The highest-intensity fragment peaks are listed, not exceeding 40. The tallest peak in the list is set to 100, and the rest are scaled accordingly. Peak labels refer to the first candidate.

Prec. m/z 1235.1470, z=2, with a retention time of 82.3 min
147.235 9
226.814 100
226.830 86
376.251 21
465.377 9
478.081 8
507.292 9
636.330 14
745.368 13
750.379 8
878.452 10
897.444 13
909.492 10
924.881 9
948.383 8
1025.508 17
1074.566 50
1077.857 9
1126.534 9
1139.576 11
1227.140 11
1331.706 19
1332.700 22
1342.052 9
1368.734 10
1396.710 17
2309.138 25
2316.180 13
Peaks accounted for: 878.452 -> y8, 1074.566 -> y10, 1331.706 -> y13, 376.251 -> b1, 507.292 -> b2, 636.330 -> b3, 750.379 -> b4, 897.444 -> b5, 1025.508 -> b6, 1332.700 -> y13 13C
Proposed peptide: (+304.21)-AMENFQISGIPVGANQSFVR (confidence 90%)
Modified residues: a TMTpro tag on the N-terminus; Calculated mass: 2468.2807 Da; Share of listed intensity explained: 33%; Bonds covered: 9 of 19; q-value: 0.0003; Observed mass: 2468.279 Da; Order not shown by the fragments: S8-I10, P11-V12, G13-R20

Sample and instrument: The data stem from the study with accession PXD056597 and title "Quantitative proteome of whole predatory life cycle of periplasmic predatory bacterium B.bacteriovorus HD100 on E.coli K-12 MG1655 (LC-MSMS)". Material from Bdellovibrio bacteriovorus HD100 was analysed. The sample: strain: HD100 and K-12 MG1655; material: cell pellet; genotype: wild type; medium: Ca/HEPES buffer. Digestion: trypsin. Run on Orbitrap Fusion Lumos.